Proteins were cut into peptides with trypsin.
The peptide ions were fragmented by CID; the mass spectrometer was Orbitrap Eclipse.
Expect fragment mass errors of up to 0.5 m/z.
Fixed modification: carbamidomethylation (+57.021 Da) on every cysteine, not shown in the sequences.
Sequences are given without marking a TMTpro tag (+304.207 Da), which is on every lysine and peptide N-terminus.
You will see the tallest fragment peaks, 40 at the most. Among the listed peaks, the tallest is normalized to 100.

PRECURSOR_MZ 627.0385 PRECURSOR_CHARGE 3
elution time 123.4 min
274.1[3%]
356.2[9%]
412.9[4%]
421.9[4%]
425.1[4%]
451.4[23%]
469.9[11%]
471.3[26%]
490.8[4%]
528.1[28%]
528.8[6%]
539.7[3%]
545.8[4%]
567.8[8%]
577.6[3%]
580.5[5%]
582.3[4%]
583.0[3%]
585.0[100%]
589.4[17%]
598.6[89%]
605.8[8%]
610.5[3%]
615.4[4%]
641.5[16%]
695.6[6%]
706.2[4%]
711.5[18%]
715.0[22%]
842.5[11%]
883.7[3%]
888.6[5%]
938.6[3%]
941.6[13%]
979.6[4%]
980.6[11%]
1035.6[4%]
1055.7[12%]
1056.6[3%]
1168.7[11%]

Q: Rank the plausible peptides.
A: {"YLNFVNLIM(ox)K": 0.99}

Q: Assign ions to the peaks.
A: y3++ = 356.2, y4++ = 412.9, y1 = 451.4, y5++ = 469.9, b5++ = 471.3, b6++ = 528.1, y2-H2O = 580.5, b7++ = 585.0, y2 = 598.6, b8++ = 641.5, b3 = 695.6, y3 = 711.5, b9++ = 715.0, b4 = 842.5, y5 = 938.6, b5 = 941.6, b6 = 1055.7, b6 isotope = 1056.6, b7 = 1168.7